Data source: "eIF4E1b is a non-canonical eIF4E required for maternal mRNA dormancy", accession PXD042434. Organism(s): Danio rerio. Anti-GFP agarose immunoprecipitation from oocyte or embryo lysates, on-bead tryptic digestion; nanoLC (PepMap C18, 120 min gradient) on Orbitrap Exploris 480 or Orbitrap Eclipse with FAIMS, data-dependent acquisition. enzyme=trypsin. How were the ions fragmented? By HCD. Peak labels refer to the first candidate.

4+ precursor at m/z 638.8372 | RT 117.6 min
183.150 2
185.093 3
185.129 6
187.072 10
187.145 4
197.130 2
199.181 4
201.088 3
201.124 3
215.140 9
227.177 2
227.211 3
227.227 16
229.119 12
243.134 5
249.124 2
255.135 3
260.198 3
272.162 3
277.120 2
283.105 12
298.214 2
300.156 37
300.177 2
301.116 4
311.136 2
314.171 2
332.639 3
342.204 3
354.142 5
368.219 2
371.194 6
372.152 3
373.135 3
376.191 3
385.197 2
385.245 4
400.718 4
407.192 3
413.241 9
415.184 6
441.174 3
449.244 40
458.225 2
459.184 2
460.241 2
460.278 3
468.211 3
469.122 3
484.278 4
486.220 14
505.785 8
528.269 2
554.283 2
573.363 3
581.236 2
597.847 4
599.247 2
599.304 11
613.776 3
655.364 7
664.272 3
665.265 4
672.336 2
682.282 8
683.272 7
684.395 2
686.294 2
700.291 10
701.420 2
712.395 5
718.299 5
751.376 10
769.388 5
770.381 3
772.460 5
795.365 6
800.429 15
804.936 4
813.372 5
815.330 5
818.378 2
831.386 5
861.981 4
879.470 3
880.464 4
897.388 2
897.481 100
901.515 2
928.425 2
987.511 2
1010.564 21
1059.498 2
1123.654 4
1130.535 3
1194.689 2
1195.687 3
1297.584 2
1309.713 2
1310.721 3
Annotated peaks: y(4) = 460.24; y(7) +PSR = 800.43; y(7)^2+ = 400.72; y(8) +P = 897.48; y(8)^2+ = 449.24; y(9) +L = 1010.56; y(9)^2+ = 505.79; y(10) +I = 1123.65; y(11) +A = 1194.69; y(11)^2+ = 597.85; y(12) +D = 1309.71; y(12)^2+ = 655.36; y(15)^2+ +DAL = 804.94; b(2) +EG = 187.07; b(3) +N = 301.12; b(4) +A = 372.15; b(5) +S = 459.18; b(8) +GTT = 718.30; b(9) +L = 831.39; b(11) +LD = 1059.50; b(12) +A = 1130.54; y(8)-H2O = 879.47; b(3)-H2O = 283.11; b(4)-H2O = 354.14; b(5)-H2O = 441.17; b(7)-H2O = 599.25; b(8)-H2O = 700.29; b(9)-H2O = 813.37; int(PS) = 185.09; int(AL) = 185.13; int(TL-CO) = 187.15; int(TL-H2O) = 197.13; int(LL-CO) = 199.18; int(LD-CO) = 201.12; int(TL) = 215.14; int(LL) = 227.18; int(LD) = 229.12; int(AIL) = 298.21; int(LDA) = 300.16; int(LLD) = 342.20; int(ALDA) = 371.19; int(LLDA) = 413.24; int(DALD) = 415.18; y(11) 13C = 1195.69; y(12) 13C = 1310.72
Matches: {"EGNASGTTLLDALDAILPPSRPTDK": "secure, 99%"}
Mods: none; Theoretical neutral mass: 2551.3130 Da; Mass error: +2.6 ppm; Intensity explained: 66%; Cleavages seen: 16 of 24; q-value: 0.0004; Protein: Elongation factor 1-alpha (eef1a, Q92005); Residues the ladder does not order: E1-G2, G6-T8, P19-R21, P22-K25